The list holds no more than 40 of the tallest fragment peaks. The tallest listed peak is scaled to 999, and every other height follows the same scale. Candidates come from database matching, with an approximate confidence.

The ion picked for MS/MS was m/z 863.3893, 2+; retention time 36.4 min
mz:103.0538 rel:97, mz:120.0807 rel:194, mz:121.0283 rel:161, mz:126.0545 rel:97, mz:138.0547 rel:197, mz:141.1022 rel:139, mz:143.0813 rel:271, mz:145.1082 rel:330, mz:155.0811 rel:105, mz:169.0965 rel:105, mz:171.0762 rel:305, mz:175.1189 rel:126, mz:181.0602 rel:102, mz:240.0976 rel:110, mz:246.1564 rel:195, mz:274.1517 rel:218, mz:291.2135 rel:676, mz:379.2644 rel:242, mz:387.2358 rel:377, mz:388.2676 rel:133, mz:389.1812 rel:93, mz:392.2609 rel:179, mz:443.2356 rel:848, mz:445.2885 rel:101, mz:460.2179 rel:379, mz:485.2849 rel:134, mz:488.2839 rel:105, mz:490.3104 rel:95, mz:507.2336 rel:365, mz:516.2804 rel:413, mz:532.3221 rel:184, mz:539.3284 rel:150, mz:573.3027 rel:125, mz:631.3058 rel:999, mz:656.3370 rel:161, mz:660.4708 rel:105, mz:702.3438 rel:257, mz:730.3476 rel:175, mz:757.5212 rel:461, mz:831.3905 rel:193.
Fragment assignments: 631.3058 -> b4, 443.2356 -> y4-64, 516.2804 -> b3, 387.2358 -> b2, 507.2336 -> y4, 145.1082 -> intact tag, 702.3438 -> b5, 274.1517 -> b1, 246.1564 -> a1, 831.3905 -> precursor-64^2+, 730.3476 -> y7-64, 175.1189 -> y1, 488.2839 -> a3
Top hit: [iTRAQ4plex]-ELEDATETADAM[Oxidation]NR, probability 99%
Elemental formula: C65[13C]3H112N19[15N]O30S; Calculated monoisotopic mass: 1724.7645 Da; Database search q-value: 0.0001; Organism: Homo sapiens; Precursor neutral mass: 1724.764 Da

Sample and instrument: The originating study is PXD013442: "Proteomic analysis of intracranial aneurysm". The origin of the sample is Homo sapiens. Conditions of this sample: material: brain vessel tissue; groups in itraq mix: control and three intracranial aneurysm subgroups (pooled). The sample was digested using trypsin. Note that the data were acquired on LTQ Orbitrap with HCD fragmentation.